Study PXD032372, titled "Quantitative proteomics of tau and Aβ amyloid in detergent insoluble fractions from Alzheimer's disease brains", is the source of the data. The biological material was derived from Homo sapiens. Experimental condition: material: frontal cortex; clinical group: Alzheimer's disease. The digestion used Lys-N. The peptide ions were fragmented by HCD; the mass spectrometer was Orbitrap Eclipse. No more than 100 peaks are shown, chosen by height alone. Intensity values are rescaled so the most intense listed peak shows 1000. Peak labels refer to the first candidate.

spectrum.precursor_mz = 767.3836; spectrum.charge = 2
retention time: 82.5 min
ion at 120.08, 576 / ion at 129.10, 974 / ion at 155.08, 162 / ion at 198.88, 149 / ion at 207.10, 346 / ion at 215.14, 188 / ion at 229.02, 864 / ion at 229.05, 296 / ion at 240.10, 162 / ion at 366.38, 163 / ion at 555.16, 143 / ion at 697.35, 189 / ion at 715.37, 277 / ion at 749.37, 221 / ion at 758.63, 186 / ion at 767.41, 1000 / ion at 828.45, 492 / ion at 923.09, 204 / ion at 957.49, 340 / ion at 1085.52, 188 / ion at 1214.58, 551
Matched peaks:
207.10  y2
715.37  b7
828.45  b8
957.49  b9
1214.58  b11
697.35  b7-H2O
Potential peptides:
1. KSAGLEEIEQELTS: 90%
Mods: none
Molecular formula: C64H108N16O27
Theoretical neutral mass: 1532.7570 Da
Mass error: -2.8 ppm
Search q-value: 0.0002
Species: Homo sapiens
Measured neutral mass: 1532.753 Da